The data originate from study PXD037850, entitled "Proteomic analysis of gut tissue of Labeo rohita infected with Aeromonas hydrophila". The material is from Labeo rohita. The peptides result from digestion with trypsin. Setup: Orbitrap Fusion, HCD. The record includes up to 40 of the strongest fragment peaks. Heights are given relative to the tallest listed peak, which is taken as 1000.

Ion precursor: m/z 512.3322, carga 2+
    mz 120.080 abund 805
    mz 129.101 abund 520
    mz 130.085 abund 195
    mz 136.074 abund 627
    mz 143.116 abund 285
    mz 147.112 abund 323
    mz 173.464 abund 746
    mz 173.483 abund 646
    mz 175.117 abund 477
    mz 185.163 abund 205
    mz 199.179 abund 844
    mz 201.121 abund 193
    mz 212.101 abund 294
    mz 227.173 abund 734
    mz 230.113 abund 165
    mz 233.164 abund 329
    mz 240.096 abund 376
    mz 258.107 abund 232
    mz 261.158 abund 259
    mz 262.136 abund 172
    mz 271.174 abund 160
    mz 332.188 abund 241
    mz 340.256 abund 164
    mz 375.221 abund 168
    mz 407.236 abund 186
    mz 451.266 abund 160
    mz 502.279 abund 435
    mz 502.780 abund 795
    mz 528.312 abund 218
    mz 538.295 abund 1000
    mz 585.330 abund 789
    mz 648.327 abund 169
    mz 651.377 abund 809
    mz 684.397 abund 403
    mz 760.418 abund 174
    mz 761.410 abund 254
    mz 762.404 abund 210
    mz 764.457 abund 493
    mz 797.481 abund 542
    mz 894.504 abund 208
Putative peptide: ILLVGPVGAGK (confidence 0.99)
Modifications: none; Theoretical neutral mass: 1022.6488 Da; Precursor error: +1.0 ppm; Share of listed intensity explained: 31%; Bonds covered: 6 of 10; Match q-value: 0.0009; Observed mass: 1022.650 Da; Residues the ladder does not order: P6-V7, G8-G10
Identified fragments:
129.10 y1-H2O
130.09 y1-NH3
147.11 y1
199.18 a2
227.17 b2
332.19 y4
340.26 b3
528.31 y6
585.33 y7
684.40 y8
797.48 y9